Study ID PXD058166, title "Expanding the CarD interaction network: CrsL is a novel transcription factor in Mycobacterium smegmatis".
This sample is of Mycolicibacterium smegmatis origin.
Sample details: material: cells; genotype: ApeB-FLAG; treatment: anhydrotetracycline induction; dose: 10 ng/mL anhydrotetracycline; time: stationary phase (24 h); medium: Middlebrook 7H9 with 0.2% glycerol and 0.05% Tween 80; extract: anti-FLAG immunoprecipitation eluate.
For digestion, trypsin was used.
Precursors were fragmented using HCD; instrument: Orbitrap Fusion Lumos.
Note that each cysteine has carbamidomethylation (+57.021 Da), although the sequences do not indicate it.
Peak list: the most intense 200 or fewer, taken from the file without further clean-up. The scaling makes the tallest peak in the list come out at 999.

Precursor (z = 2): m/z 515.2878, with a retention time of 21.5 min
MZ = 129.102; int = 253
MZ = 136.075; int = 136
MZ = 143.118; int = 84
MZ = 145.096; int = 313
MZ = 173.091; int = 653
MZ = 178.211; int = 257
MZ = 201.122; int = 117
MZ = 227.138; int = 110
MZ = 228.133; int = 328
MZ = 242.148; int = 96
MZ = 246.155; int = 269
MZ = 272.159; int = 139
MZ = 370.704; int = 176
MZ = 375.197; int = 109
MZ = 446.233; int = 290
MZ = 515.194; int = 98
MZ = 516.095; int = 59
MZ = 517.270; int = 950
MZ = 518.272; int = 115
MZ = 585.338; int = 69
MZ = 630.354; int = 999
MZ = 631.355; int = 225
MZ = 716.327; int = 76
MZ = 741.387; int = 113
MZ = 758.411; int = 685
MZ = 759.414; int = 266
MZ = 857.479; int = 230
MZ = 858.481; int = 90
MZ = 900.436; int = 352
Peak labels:
m/z 145.096: a2
m/z 173.091: b2
m/z 228.133: internal VQ
m/z 242.148: internal QL
m/z 246.155: y2
m/z 272.159: b3
m/z 370.704: y7-H2O 2+
m/z 375.197: y3
m/z 446.233: y4
m/z 517.270: y5
m/z 518.272: y5 isotope
m/z 630.354: y6
m/z 631.355: y6 isotope
m/z 741.387: y7-NH3
m/z 758.411: y7
m/z 759.414: y7 isotope
m/z 857.479: y8
m/z 858.481: y8 isotope
First choice: TAVQLAAEAR
Assignment confidence: secure, 99%
Competing matches: nothing close
Mods: none
Elemental formula: C43H76N14O15
Monoisotopic mass: 1028.5615 Da
Intensity explained: 79%
Bonds covered: 7 of 9
Species: Mycolicibacterium smegmatis
Measured neutral mass: 1028.561 Da